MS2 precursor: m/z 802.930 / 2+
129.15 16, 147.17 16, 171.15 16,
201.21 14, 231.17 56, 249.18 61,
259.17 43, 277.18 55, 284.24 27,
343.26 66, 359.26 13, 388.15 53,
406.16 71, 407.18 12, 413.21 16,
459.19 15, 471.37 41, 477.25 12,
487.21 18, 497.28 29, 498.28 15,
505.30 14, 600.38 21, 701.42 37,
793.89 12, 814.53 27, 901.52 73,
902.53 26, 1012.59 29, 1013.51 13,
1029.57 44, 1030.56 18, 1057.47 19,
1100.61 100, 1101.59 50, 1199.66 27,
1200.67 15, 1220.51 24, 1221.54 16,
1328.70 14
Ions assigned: 147.17 (y1+); 343.26 (y3+); 471.37 (y4+); 600.38 (y5+); 701.42 (y6+); 814.53 (y7+); 901.52 (y8+); 1029.57 (y9+); 1100.61 (y10+); 1199.66 (y11+); 1328.70 (y12+); 277.18 (b2+); 406.16 (b3+); 505.30 (b4+); 129.15 (y1-H2O+); 1012.59 (y9-NH3+); 259.17 (b2-H2O+); 388.15 (b3-H2O+); 487.21 (b4-H2O+); 249.18 (a2+); 477.25 (a4+); 793.89 (precursor-H2O++); 407.18 (b3+ isotope); 902.53 (y8+ isotope); 1013.51 (y9-NH3+ isotope); 1030.56 (y9+ isotope); 1101.59 (y10+ isotope); 1200.67 (y11+ isotope)
Peptide matches:
1. EFEVAQSLTEKPVK	secure
Formula: C72H117N17O24
Monoisotopic mass: 1603.8457 Da
Explained intensity: 79%
Bond coverage: 11 of 13
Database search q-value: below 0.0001
Protein match: 5-methyltetrahydropteroyltriglutamate--homocysteine methyltransferase (metE, Q117R7)

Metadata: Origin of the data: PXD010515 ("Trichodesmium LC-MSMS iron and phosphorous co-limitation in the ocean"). The sample was sourced from Trichodesmium erythraeum IMS101. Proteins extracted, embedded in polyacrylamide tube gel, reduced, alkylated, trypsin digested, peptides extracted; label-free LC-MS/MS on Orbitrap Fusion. The sample: strain: IMS101. Digested with trypsin. The peptides were measured on Orbitrap Fusion. Fragment masses are of low resolution, good to about 0.5 m/z.